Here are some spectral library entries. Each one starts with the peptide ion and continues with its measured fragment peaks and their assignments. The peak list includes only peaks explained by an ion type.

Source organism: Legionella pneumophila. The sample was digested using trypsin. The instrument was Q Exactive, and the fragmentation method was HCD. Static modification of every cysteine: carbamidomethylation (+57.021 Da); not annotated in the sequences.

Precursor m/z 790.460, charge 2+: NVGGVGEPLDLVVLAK
129.102 114 y1-H2O
147.113 74 y1
186.124 999 a2
187.071 108 GE internal
201.123 61 y2-NH3
214.119 658 b2
218.150 71 y2
271.140 173 b3
286.139 69 VGE internal
311.135 58 b4-NH3
326.171 75 PLD internal
328.161 323 b4
331.234 96 y3
399.235 169 a5
410.203 73 b5-NH3
427.230 93 b5
430.302 159 y4
439.255 70 PLDL internal
484.313 67 y9²⁺
529.371 82 y5
538.323 130 PLDLV internal
596.267 70 b7-NH3
613.294 58 b7
637.392 133 PLDLVV internal
642.455 83 y6
757.482 66 y7
967.619 744 y9
1096.661 74 y10
1153.682 501 y11
1252.750 47 y12
1309.772 81 y13
1366.794 304 y14
Probability correct: 99%

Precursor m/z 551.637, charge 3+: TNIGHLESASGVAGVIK
110.072 402 immonium H
129.066 308 AG internal
129.102 558 y1-H2O
130.086 153 y1-NH3
131.082 181 SA-CO internal
145.061 118 SG internal
147.113 420 y1
159.076 190 SA internal
171.113 121 IG internal
188.103 124 a2
195.088 294 GH internal
198.087 130 b2-H2O
199.071 170 b2-NH3
200.139 127 NI-CO internal
215.139 200 LE-CO internal
216.098 964 b2
228.134 273 NI internal
243.134 113 LE internal
244.129 122 SGV internal
260.197 429 y2
308.171 382 IGH internal
329.182 227 b3
416.286 404 y4
437.214 136 GHLE internal
487.324 999 y5
506.236 124 b5-NH3
523.262 159 b5
586.392 265 y6
634.354 122 y13²⁺
636.346 135 b6
643.414 810 y7
662.864 120 y14²⁺
719.407 171 y15²⁺
730.446 927 y8
765.389 140 b7
801.483 166 y9
834.410 163 b8-H2O
852.420 148 b8
888.515 266 y10
905.447 113 b9-H2O
1017.557 266 y11
1067.510 112 b11
1130.642 194 y12
Probability correct: 99%

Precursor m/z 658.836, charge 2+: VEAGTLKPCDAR
175.119 88 y1
201.123 229 a2
212.103 25 AGT-H2O internal
229.118 307 b2
230.113 49 AGT internal
242.186 62 LK internal
246.156 999 y2
300.155 42 b3
329.181 13 a4
343.198 40 AGTL internal
357.176 21 b4
373.684 27 y6²⁺
430.228 37 y7²⁺
440.213 81 b5-H2O
458.224 41 b5
472.239 34 y8-NH3²⁺
480.750 27 y8²⁺
500.255 12 y9-H2O²⁺
501.212 41 KPCD internal
509.261 77 y9²⁺
521.213 24 y4
535.773 32 y10-H2O²⁺
543.313 33 a6
544.779 290 y10²⁺
553.298 97 b6-H2O
571.308 71 b6
600.296 49 y11-H2O²⁺
601.239 22 y5-NH3
609.301 105 y11²⁺
618.266 837 y5
649.830 92 prec-H2O²⁺
699.403 35 b7
746.361 348 y6
859.445 214 y7
960.492 80 y8
1017.515 149 y9
1053.504 29 b10-H2O
1070.541 22 y10-H2O
1071.513 215 b10
1088.552 250 y10
1217.593 26 y11
Probability correct: 99%